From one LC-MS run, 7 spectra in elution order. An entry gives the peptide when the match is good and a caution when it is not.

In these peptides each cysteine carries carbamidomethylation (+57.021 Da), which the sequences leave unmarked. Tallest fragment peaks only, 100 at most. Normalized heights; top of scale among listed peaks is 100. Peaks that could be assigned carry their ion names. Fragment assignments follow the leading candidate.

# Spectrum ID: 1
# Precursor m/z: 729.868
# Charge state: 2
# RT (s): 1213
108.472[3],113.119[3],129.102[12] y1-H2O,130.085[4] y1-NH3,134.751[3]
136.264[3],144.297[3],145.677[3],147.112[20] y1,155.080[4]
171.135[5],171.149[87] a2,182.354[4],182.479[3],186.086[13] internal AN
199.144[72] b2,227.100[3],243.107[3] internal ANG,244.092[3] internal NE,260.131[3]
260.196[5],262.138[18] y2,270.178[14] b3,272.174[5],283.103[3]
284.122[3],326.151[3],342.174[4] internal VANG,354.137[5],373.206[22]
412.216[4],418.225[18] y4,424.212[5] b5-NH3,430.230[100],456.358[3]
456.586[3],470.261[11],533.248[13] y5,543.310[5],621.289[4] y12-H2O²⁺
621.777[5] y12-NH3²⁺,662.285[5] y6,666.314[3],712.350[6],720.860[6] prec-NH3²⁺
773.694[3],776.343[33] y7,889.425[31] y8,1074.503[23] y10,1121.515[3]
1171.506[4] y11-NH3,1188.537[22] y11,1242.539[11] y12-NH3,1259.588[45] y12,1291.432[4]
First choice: VVANGQLNEDGVDK at M+1 [almost certain]

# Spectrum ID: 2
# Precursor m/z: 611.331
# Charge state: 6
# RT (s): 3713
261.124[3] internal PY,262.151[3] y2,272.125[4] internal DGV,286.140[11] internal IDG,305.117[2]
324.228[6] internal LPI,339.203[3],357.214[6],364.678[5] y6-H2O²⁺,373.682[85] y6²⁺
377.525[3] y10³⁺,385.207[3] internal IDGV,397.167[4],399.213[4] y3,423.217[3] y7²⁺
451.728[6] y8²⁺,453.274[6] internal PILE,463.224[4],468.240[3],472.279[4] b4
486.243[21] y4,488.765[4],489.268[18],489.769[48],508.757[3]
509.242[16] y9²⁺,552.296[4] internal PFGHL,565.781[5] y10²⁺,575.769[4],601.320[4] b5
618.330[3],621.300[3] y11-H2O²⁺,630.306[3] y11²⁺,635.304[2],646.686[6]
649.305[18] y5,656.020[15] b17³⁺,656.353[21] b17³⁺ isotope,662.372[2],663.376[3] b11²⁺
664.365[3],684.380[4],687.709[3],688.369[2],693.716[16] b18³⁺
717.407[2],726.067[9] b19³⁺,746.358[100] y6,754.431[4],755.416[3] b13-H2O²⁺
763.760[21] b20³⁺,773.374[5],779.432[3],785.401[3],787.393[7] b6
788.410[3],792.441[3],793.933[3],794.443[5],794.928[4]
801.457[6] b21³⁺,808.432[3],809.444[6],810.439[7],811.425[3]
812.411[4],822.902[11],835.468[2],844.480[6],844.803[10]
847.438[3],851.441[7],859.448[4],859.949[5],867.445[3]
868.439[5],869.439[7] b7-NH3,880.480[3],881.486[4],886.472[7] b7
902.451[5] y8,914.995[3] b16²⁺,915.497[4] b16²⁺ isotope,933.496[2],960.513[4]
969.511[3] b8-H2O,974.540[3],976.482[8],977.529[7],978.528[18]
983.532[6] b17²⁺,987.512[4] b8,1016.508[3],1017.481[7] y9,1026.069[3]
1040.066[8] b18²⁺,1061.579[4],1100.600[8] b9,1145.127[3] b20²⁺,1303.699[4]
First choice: ITKEEWVTLKPTTPFGHLPILEIDGVPYSHSR at M+2 [almost certain]

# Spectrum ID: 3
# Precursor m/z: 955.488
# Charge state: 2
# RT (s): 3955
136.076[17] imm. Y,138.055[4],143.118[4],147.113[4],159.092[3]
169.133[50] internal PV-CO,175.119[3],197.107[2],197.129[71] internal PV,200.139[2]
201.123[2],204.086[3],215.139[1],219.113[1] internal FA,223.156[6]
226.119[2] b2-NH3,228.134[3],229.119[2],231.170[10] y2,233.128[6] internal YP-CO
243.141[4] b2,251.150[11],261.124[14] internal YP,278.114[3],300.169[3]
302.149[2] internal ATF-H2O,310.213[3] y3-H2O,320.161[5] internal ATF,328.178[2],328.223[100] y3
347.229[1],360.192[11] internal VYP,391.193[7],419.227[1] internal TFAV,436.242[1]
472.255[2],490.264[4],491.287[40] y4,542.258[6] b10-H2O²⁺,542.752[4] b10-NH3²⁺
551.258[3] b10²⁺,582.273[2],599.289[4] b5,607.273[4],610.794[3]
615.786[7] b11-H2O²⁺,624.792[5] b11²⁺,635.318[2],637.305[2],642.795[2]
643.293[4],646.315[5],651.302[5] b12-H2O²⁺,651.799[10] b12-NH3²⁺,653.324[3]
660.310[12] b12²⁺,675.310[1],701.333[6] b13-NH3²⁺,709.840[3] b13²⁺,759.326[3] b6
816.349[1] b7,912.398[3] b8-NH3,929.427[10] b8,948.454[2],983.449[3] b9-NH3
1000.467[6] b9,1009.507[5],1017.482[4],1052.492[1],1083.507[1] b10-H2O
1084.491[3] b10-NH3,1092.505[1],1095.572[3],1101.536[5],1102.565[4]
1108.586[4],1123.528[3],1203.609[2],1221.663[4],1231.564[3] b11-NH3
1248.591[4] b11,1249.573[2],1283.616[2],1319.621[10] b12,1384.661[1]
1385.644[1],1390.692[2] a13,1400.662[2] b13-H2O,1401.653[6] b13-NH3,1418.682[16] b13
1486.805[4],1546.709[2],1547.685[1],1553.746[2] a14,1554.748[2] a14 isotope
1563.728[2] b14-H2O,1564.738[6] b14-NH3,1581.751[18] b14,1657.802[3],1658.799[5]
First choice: NKNNQCGIATFAVYPVL at M+1 [almost certain]

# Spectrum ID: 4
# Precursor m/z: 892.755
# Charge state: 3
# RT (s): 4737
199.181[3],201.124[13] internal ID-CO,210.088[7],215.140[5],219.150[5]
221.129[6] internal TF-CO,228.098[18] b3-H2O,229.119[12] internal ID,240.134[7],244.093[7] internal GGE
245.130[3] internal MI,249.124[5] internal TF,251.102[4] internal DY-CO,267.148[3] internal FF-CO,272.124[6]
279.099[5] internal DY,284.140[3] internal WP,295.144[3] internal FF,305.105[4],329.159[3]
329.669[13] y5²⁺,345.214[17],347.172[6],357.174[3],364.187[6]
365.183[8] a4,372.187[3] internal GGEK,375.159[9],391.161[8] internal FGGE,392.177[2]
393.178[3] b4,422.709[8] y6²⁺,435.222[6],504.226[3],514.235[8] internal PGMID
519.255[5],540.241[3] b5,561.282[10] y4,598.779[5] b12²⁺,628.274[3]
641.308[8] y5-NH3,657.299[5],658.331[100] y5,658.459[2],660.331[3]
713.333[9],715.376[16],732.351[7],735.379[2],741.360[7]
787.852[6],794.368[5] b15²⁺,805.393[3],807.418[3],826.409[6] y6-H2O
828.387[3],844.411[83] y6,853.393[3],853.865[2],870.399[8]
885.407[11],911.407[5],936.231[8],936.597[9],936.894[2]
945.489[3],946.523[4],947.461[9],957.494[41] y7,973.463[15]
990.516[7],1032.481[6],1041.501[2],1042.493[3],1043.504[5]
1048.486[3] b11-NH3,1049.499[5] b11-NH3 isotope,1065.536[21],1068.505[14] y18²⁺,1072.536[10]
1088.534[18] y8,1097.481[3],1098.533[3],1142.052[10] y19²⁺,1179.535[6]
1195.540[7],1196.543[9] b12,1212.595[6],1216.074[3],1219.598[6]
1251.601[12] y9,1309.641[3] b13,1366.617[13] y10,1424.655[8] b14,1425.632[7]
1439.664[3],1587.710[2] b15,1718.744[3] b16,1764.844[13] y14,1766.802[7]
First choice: GSTFFGGEKPGMIDYMIWPWAER at M+1 [almost certain]

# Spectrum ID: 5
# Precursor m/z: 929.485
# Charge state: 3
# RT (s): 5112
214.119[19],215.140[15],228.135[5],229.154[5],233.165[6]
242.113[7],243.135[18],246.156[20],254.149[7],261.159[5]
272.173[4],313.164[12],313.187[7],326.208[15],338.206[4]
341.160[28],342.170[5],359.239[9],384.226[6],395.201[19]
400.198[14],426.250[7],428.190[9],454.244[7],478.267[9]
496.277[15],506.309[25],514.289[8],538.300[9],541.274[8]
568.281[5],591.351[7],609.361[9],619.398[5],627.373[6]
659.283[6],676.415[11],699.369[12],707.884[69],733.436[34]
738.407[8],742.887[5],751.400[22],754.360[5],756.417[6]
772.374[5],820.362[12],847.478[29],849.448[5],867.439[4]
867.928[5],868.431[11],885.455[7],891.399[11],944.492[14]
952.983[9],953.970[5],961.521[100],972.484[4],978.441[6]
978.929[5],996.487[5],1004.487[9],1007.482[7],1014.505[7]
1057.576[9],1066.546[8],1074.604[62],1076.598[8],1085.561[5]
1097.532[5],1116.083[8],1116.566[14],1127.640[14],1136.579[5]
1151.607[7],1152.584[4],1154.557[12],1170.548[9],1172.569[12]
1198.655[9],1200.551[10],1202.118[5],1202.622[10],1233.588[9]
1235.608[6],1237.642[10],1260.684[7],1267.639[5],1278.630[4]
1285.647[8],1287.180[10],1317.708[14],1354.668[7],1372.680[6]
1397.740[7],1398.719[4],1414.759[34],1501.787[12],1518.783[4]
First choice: not identified

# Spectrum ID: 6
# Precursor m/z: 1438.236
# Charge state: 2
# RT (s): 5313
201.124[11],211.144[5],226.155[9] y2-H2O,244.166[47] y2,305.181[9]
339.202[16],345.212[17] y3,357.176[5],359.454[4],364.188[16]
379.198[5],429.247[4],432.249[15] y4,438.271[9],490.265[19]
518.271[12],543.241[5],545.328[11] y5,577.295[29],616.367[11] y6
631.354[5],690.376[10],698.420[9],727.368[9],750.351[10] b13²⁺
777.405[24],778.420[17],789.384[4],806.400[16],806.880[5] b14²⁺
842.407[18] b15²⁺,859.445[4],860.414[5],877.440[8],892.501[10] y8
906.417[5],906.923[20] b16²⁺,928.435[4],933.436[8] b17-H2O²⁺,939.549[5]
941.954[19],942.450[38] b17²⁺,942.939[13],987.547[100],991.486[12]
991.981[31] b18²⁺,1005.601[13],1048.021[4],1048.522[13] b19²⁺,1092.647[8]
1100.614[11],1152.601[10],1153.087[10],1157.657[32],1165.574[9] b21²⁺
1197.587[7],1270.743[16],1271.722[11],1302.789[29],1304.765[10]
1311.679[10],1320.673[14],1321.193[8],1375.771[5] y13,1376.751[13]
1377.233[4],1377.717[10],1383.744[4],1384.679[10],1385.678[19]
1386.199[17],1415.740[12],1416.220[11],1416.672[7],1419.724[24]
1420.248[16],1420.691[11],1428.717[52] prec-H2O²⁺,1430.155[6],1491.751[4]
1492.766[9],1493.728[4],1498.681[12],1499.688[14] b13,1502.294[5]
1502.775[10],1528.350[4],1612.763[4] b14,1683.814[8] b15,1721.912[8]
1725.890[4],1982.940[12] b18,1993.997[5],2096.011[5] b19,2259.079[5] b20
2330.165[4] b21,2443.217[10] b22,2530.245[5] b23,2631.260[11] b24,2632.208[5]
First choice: EAQ[Deamidated]IERPMLEADDIAEAVLYALSTPK at M+1 [more likely than not] / EAQIERPMLEADDIAEAVLYALSTPK at M+2 [less likely]
The extra dalton could be deamidation or an isotope peak.

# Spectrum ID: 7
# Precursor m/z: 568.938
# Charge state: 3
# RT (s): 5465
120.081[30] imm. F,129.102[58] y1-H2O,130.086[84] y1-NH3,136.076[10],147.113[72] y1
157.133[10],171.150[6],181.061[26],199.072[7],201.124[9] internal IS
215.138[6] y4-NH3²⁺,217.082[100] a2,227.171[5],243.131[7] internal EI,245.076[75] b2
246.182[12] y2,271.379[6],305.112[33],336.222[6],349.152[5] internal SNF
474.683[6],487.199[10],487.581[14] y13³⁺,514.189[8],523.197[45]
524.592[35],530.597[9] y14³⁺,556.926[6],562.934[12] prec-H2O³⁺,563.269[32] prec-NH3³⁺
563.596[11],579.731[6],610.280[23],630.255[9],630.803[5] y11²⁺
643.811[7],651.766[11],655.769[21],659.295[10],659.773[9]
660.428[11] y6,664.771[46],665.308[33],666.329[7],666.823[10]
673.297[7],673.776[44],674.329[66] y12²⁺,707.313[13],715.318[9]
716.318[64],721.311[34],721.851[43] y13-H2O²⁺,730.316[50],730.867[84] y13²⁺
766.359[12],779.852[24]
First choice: DEISNFVSDLTSLVK plus a calcium ion in place of two protons (+37.947 Da), site not determined [about even]

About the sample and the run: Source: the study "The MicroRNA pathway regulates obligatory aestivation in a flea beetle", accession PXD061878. Biological source: Psylliodes chrysocephalus. The peptides result from digestion with trypsin. Measured on Q Exactive (HCD).